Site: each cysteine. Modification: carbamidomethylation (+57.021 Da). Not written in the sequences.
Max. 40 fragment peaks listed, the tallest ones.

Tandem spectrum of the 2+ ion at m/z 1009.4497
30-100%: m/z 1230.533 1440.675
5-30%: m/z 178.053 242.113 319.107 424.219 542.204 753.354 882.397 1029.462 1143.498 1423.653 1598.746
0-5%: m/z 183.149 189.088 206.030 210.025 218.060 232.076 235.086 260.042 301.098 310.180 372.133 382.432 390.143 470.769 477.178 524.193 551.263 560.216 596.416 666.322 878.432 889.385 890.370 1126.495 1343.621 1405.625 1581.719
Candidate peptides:
  STACGTPLSNFESNQNYK: very high, 99%
Formula: C84H128N24O32S
Error: +0.1 ppm
Bond coverage: 13 of 17
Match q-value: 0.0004
Cleavage: one end was not made by the enzyme
Stretches of unproven order: S1-T2, A3-C4, N14-Q15, Y17-K18
What each peak is:
189.088: b2
218.060: CG internal
232.076: AC internal
242.113: b3-H2O
301.098: CGT-H2O internal
310.180: y2
319.107: CGT internal
390.143: TACG internal
424.219: y3
477.178: b5
560.216: b6-H2O
666.322: y5
753.354: y6
882.397: y7
1029.462: y8
1126.495: y9-NH3
1143.498: y9
1230.533: y10
1343.621: y11
1423.653: y12-NH3
1440.675: y12
1581.719: y14-NH3
1598.746: y14

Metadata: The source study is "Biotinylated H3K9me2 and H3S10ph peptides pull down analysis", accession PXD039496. Biological source: Mus musculus. Sample conditions: strain: EGFP-SSC cell line; material: spermatogonial stem cell lysate; time: 48 h differentiation co-culture; extract: biotin-streptavidin peptide pull-down, on-bead digest. The peptides result from digestion with trypsin. The instrument used was Orbitrap Fusion Lumos. Multiply charged fragments may be listed at their singly charged m/z, since the data were charge-deconvoluted.